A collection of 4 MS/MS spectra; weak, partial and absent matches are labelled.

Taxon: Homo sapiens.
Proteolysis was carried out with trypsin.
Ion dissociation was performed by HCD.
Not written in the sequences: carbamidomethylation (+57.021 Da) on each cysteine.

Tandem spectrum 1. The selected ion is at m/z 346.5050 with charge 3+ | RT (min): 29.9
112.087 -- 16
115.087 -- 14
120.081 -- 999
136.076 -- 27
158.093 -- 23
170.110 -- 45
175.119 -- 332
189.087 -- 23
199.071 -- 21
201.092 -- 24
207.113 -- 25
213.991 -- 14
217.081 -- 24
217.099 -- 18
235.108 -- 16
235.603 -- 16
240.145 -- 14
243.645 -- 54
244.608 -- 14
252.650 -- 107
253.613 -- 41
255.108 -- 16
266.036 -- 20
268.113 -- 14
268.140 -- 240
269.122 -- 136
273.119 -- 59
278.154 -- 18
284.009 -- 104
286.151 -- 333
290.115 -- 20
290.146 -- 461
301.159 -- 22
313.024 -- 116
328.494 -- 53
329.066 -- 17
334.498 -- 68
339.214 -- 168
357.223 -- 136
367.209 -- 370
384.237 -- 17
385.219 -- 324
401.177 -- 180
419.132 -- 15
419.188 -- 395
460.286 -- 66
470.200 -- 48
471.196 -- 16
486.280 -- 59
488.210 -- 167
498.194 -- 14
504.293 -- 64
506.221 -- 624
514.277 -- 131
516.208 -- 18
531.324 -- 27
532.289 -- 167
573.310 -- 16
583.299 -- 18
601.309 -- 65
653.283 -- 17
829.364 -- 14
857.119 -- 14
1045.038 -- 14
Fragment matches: 112.087 [Imm-R-NH3] | 120.081 [Imm-F] | 158.093 [y1-NH3] | 175.119 [y1] | 189.087 [internal SE-CO] | 199.071 [internal SE-H2O] | 201.092 [y3-H2O++] | 207.113 [internal FS-CO] | 217.081 [internal SE] | 235.108 [internal FS] | 244.608 [y4-H2O++] | 253.613 [y4++] | 268.140 [b2-H2O] | 269.122 [b2-NH3] | 273.119 [y2-NH3] | 286.151 [b2] | 290.146 [y2] | 301.159 [b5-H2O++] | 357.223 [a3] | 367.209 [b3-H2O] | 385.219 [b3] | 401.177 [y3-H2O] | 419.188 [y3] | 488.210 [y4-H2O] | 504.293 [a4] | 506.221 [y4] | 514.277 [b4-H2O] | 532.289 [b4] | 601.309 [b5-H2O] | 653.283 [y5]
Peptide call: ERVFSEDR
Match confidence: 99%
Other possibilities: none
Chemical formula: C43H68N14O16 | Intensity explained: 81% | Cleavages seen: 6 of 7

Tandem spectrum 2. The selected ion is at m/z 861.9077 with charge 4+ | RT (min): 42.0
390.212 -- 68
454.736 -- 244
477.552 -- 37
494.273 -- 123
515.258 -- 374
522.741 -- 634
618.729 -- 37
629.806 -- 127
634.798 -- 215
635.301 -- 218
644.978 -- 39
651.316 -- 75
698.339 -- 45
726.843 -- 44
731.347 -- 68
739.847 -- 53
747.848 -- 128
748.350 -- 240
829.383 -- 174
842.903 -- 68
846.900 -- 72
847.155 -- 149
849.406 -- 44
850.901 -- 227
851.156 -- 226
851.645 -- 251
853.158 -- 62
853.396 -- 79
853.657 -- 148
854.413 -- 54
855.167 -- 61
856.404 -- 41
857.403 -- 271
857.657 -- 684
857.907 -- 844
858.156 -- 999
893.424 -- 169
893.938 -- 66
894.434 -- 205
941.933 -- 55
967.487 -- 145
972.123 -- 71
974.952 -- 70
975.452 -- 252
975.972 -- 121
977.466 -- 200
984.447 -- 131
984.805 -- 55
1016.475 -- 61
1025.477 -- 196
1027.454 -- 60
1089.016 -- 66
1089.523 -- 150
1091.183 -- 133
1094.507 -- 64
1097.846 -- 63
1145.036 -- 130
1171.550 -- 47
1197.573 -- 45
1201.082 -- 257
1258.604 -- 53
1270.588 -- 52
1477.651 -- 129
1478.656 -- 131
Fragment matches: 390.212 [y6++] | 454.736 [y7++] | 494.273 [y4] | 515.258 [b5] | 522.741 [b9++] | 629.806 [b11++] | 634.798 [y11++] | 635.301 [y11++ iso1] | 698.339 [b12++] | 739.847 [b13-H2O++] | 747.848 [y13++] | 829.383 [y14++] | 857.403 [precursor-H2O++++] | 857.657 [precursor-NH3++++] | 857.907 [precursor-NH3++++ iso1] | 858.156 [precursor-NH3++++ iso2] | 893.424 [y15++] | 894.434 [b15++] | 974.952 [y16++] | 975.972 [b16++] | 977.466 [y24+++] | 984.447 [b25+++] | 1016.475 [y17-H2O++] | 1025.477 [y17++] | 1027.454 [b9-NH3] | 1089.016 [b18++] | 1089.523 [b18++ iso1] | 1201.082 [y20++] | 1258.604 [b11] | 1477.651 [y13-NH3] | 1478.656 [y13-NH3 iso1]
Peptide call: SVGRDEREDITHTYKYPEGSSEEREAFTR
Match confidence: 90%
Other possibilities: none
Chemical formula: C145H222N44O54 | Intensity explained: 69% | Cleavages seen: 12 of 28

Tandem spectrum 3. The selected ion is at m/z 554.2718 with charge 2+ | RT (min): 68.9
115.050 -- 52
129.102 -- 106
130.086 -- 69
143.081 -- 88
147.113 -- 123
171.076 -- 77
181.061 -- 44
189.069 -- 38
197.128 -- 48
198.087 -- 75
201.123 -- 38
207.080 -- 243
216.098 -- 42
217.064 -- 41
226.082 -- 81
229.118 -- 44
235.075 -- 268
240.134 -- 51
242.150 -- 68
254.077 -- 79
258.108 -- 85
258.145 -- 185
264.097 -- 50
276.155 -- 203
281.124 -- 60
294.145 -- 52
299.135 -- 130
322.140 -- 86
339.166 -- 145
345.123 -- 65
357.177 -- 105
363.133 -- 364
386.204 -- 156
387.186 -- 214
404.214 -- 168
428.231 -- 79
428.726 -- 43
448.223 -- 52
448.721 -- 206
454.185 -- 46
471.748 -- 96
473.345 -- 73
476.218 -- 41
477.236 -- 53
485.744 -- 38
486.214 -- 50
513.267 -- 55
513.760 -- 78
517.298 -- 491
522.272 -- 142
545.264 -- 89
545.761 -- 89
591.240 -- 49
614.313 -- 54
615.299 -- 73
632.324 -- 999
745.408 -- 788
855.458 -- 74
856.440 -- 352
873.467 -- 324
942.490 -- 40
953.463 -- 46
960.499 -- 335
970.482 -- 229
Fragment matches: 129.102 [y1-H2O] | 130.086 [y1-NH3] | 147.113 [y1] | 171.076 [b2-CH4SO] | 198.087 [internal SQ-H2O] | 201.123 [internal ID-CO] | 207.080 [a2] | 216.098 [internal SQ] | 217.064 [b2-H2O] | 229.118 [internal ID] | 235.075 [b2] | 242.150 [internal QI] | 258.108 [internal QE] | 258.145 [y2-H2O] | 276.155 [y2] | 299.135 [b3-CH4SO] | 345.123 [b3-H2O] | 357.177 [internal QID] | 363.133 [b3] | 386.204 [y3-H2O] | 387.186 [y3-NH3] | 404.214 [y3] | 428.231 [y7-H2O++] | 428.726 [y7-NH3++] | 448.223 [a4] | 471.748 [y8-H2O++] | 476.218 [b4] | 517.298 [y4] | 522.272 [precursor-CH4SO++] | 545.264 [precursor-H2O++] | 545.761 [precursor-NH3++] | 591.240 [b5] | 614.313 [y5-H2O] | 615.299 [y5-NH3] | 632.324 [y5] | 745.408 [y6] | 855.458 [y7-H2O] | 856.440 [y7-NH3] | 873.467 [y7] | 942.490 [y8-H2O] | 960.499 [y8]
Peptide call: M(+15.99)SQIDLQEK
Match confidence: 99%
Other possibilities: none
Chemical formula: C45H78N12O18S | Intensity explained: 80% | Cleavages seen: 8 of 8

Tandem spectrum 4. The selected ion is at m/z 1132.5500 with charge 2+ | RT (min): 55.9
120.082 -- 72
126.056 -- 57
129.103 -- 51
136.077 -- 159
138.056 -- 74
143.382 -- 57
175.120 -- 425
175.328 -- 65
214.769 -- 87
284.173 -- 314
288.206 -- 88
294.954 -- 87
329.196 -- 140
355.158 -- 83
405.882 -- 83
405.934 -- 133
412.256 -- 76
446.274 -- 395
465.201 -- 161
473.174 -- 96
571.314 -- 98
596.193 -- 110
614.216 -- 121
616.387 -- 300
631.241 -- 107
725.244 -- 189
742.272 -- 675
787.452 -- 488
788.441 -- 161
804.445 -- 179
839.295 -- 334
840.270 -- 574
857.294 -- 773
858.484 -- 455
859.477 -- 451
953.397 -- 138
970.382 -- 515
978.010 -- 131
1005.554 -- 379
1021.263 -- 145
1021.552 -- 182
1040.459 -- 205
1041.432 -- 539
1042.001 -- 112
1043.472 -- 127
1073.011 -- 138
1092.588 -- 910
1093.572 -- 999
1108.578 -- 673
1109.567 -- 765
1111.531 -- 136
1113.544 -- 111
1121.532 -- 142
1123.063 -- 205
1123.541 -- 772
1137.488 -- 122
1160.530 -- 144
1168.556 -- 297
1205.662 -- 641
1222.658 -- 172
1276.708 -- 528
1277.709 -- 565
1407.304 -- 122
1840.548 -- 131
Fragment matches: 120.082 [Imm-F] | 175.120 [y1] | 288.206 [y2] | 446.274 [y4] | 614.216 [b6-NH3] | 616.387 [y6] | 631.241 [b6] | 742.272 [b7-H2O] | 787.452 [y8] | 857.294 [b8-H2O] | 858.484 [y9] | 970.382 [b9-H2O] | 1005.554 [y10] | 1041.432 [b10-H2O] | 1092.588 [y11] | 1123.541 [precursor-H2O++] | 1205.662 [y12] | 1276.708 [y13] | 1277.709 [y13 iso1]
Peptide call: QSGEDNQ(+0.98)DLAISFAGNGLSALR
Match confidence: 35%
Other possibilities: Q(+0.98)SGEDNQDLAISFAGNGLSALR (35%); QSGEDN(+0.98)QDLAISFAGNGLSALR (25%)